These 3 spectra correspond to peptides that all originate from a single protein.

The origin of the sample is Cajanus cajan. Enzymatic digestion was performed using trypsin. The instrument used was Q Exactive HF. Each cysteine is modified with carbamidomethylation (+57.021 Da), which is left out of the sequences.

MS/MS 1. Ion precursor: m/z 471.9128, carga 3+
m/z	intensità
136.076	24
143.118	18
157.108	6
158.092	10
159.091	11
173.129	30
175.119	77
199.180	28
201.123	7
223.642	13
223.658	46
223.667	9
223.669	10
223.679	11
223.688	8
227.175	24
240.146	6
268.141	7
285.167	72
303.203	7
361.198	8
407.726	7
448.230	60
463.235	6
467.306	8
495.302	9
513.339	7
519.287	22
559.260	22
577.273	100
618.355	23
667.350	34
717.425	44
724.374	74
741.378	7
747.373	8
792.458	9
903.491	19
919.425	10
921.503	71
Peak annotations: 157.108: y1-18, 158.092: y1-17, 159.091: immonium W, 175.119: y1, 268.141: b2-17, 285.167: b2, 361.198: y2, 448.230: y3, 467.306: a4, 495.302: b4, 559.260: y4-18, 577.273: y4, 667.350: b6, 724.374: b7, 747.373: y6, 919.425: y8
Hits:
1. RQPLGDGLESWR (confident)

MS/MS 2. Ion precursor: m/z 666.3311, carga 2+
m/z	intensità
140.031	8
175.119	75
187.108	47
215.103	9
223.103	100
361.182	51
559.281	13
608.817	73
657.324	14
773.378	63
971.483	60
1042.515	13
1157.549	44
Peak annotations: 175.119: y1, 187.108: a2, 215.103: b2, 361.182: y3, 559.281: b5, 608.817: y11^2, 657.324: precursor-18^2, 773.378: y7, 971.483: b9, 1042.515: b10, 1157.549: b11
Hits:
1. DVSTRPLSDADR (confident)

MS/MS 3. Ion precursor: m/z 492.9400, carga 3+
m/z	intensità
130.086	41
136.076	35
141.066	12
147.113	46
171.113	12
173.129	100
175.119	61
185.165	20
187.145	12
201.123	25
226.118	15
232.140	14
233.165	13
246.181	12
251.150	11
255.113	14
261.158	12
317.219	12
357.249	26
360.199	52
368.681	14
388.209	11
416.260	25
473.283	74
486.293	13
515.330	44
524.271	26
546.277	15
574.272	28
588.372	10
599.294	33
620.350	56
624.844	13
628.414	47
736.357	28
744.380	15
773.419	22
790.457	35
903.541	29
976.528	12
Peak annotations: 175.119: y1, 232.140: y2, 360.199: y3, 388.209: int. LHH, 473.283: y4, 546.277: a5, 574.272: b5, 620.350: y5, 744.380: b7, 790.457: y7, 903.541: y8
Hits:
1. ADLHHLGLFLQGR (confident)

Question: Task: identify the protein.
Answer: Protein argonaute (KK1_016195, A0A151T3S6).

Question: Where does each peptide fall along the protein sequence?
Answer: ADLHHLGLFLQGR (300-312), RQPLGDGLESWR (351-362), DVSTRPLSDADR (403-414).

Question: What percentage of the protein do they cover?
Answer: They account for 37 of the protein's 1054 residues (4%).